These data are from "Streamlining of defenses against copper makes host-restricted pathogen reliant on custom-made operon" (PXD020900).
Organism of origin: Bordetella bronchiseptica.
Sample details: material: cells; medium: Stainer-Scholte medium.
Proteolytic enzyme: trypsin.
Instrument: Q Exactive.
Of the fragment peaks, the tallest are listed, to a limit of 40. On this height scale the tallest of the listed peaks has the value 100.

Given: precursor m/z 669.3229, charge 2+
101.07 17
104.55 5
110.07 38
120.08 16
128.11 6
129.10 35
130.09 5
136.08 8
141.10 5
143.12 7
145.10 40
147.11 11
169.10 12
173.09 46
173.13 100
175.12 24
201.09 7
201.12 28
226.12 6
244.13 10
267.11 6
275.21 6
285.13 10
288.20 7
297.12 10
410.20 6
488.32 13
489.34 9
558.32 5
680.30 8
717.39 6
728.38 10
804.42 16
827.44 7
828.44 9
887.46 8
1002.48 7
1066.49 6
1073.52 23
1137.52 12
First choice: TVADM[+15.9949]SNDTVLR
Conf.: 99%
Calculated monoisotopic mass: 1336.6293 Da; Mass error: +1.5 ppm; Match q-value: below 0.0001; Taxon: Bordetella bronchiseptica; Stretches of unproven order: T1-V2, D4-M5, N7-D8, T9-V10
Peaks accounted for:
101.07 17 unknown
104.55 5 unknown
110.07 38 unknown
120.08 16 unknown
128.11 6 unknown
129.10 35 unknown
130.09 5 unknown
136.08 8 unknown
141.10 5 unknown
143.12 7 unknown
145.10 40 unknown
147.11 11 unknown
169.10 12 unknown
173.09 46 unknown
173.13 100 a2+
175.12 24 y1+
201.09 7 unknown
201.12 28 b2+
226.12 6 unknown
244.13 10 unknown
267.11 6 unknown
275.21 6 unknown
285.13 10 unknown
288.20 7 y2+
297.12 10 unknown
410.20 6 unknown
488.32 13 y4+
489.34 9 unknown
558.32 5 unknown
680.30 8 unknown
717.39 6 y6+
728.38 10 unknown
804.42 16 y7+
827.44 7 unknown
828.44 9 unknown
887.46 8 y8-CH4SO+
1002.48 7 y9-CH4SO+
1066.49 6 y9+
1073.52 23 y10-CH4SO+
1137.52 12 y10+